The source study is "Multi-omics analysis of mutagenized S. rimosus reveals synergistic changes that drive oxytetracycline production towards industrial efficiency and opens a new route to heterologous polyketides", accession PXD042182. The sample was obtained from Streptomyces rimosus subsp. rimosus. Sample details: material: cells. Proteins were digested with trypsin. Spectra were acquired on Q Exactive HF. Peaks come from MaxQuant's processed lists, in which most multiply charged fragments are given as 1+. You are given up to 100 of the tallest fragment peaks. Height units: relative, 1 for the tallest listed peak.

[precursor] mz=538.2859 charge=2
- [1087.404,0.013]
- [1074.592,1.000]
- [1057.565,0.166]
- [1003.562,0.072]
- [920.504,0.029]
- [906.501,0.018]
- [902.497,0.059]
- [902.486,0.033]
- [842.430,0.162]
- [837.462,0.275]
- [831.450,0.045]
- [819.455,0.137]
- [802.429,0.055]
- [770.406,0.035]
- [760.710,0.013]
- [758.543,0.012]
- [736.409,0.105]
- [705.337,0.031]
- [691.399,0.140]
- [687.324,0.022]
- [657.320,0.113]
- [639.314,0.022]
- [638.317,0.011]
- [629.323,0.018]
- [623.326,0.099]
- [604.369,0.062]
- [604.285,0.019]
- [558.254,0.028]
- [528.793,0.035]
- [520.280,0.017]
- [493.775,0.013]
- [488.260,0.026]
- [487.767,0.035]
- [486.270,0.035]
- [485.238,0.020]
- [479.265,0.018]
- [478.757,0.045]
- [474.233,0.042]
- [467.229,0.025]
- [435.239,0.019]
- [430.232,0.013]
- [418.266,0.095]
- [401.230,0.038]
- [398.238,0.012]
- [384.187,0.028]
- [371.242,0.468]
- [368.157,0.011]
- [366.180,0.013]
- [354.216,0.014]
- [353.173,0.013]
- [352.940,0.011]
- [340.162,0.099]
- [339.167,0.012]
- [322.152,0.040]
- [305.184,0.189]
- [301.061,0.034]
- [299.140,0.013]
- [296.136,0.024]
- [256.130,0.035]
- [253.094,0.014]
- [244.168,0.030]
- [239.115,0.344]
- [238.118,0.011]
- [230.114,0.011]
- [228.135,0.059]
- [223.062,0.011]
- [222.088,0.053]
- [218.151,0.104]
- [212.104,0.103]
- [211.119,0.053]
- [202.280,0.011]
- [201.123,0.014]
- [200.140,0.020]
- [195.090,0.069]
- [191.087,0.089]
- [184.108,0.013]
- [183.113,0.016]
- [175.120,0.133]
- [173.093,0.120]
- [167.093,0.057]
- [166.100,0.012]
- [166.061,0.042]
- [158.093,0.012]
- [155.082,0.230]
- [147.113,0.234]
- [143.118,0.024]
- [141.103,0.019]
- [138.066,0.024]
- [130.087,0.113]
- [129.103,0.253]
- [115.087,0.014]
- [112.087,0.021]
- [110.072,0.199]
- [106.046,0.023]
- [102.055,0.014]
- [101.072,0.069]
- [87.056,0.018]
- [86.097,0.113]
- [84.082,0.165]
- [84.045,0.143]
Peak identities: 175.120: y1, 371.242: y3, 486.270: y4, 623.326: y5, 736.409: y6, 837.462: y7, 487.767: y8++, 239.115: b2, 340.162: b3, 705.337: b6, 353.173: b6++, 158.093: y1-NH3, 354.216: y3-NH3, 819.455: y7-H2O, 478.757: y8-H2O++, 322.152: b3-H2O, 435.239: b4-H2O, 687.324: b6-H2O, 211.119: a2, 366.180: int(LHD), 467.229: int(TLHD), 86.097: immonium L/I, 110.072: immonium H, 112.087: immonium R-NH3
Candidate peptides:
1. THTLHDPVR	0.99
Formula: C46H74N16O14
Monoisotopic mass: 1074.5570 Da
Precursor error: +0.2 ppm
Intensity explained: 32%
Bond coverage: 7 of 8
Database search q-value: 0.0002
Protein's organism: Streptomyces rimosus
Neutral mass: 1074.557 Da
Residues whose order the peaks leave open: P7-V8